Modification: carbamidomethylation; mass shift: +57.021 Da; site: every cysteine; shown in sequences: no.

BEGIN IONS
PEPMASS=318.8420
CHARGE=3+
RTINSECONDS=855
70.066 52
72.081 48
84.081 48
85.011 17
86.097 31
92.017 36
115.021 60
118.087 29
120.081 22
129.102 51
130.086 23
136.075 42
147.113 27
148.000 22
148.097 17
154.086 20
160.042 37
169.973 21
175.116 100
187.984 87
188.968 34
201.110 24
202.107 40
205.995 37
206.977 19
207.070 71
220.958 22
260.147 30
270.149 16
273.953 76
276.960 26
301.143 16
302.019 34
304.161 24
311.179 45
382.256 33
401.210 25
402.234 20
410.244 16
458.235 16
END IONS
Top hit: RPGVSGPER, secure, 99%
Modified residues: none | Formula: C39H67N15O13 | Theoretical neutral mass: 953.5043 Da | Precursor mass error: -0.1 ppm | Share of listed intensity explained: 25% | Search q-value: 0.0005 | Source protein: Huntingtin-associated protein 1 (Hap1, O35668) | Precursor neutral mass: 953.504 Da
Identified fragments:
- 70.066: imm. P
- 72.081: imm. V
- 175.116: y1
- 201.110: y3²⁺
- 304.161: y2
- 311.179: b3
- 401.210: y3
- 410.244: b4
- 458.235: y4

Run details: Biological source: Mus musculus. Conditions of this sample: material: cerebral cortex; genotype: 14-3-3θ S232A knock-in; sex: male; time: 3 months of age; extract: anti-14-3-3θ immunoprecipitation. enzyme=trypsin. Mass spectrometer LTQ Orbitrap Velos, fragmentation HCD.